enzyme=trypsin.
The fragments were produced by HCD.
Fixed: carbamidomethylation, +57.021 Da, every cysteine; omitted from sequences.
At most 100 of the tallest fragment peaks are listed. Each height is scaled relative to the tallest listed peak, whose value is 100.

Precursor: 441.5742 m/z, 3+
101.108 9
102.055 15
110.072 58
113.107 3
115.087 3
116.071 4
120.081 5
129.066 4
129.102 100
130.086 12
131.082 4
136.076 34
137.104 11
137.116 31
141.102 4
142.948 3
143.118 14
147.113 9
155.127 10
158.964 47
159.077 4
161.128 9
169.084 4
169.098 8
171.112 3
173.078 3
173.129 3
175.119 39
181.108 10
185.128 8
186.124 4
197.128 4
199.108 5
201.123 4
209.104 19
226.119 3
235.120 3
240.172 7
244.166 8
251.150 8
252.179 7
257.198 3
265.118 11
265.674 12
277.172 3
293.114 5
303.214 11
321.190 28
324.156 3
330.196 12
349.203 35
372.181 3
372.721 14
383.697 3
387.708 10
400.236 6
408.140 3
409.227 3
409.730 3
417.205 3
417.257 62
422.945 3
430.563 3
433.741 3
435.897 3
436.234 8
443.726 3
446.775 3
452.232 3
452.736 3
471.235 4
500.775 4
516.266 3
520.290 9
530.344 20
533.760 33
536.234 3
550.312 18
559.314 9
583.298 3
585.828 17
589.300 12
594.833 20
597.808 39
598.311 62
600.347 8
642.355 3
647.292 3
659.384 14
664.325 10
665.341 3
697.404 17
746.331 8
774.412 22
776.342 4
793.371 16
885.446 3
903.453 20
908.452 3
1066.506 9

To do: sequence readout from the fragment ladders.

The precursor at m/z 441.5742, charge 3+, has a neutral mass of 1321.701 Da.

y series read C-terminus first; origin at water plus a proton (19.018):
y1 175.119: +156.101 = R
y2 303.214: +128.095 = K
y3 417.257: +114.043 = N
y4 530.344: +113.087 = L/I
y5 659.384: +129.040 = E
y6 774.412: +115.028 = D
y7 903.453: +129.041 = E
y8 1066.506: +163.053 = Y
Interval from the last y ion to the full peptide (MH+): 256.20 = a mass that would fit K + K

Stepping through the b ions from the N-terminus, beginning from a proton (1.007):
b2 257.198: +256.191 = a mass that would fit K + K
b? 664.325: +407.127 = an open gap
b? 793.371: +129.046 = E

Sequence with mass gaps: {256.191}YEDELNKR. I and L are not distinguished.

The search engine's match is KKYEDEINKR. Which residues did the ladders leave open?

KK weighs 256.190, for the gap of 256.191.
The peptide's calculated mass is 1321.699 Da.

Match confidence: 0.99
Peaks accounted for: 129.102 [b2^2] | 417.257 [y3] | 175.119 [y1] | 597.808 [y9^2] | 136.076 [immonium Y] | 533.760 [y8^2] | 321.190 [y5-H2O^2] | 774.412 [y6] | 530.344 [y4] | 903.453 [y7] | 793.371 [b6] | 102.055 [immonium E] | 659.384 [y5] | 589.300 [y9-NH3^2] | 265.674 [y4^2] | 330.196 [y5^2] | 265.118 [int YE-CO] | 303.214 [y2] | 387.708 [y6^2] | 664.325 [b5] | 1066.506 [y8] | 101.108 [a1] | 240.172 [b2-NH3] | 400.236 [y3-NH3] | 293.114 [int YE] | 776.342 [b6-NH3] | 435.897 [parent-NH3^3] | 536.234 [int KYED] | 324.156 [b5-NH3^2] | 885.446 [y7-H2O] | 452.736 [y7^2 isotope] | 642.355 [y5-NH3] | 408.140 [int YED] | 452.232 [y7^2] | 257.198 [b2]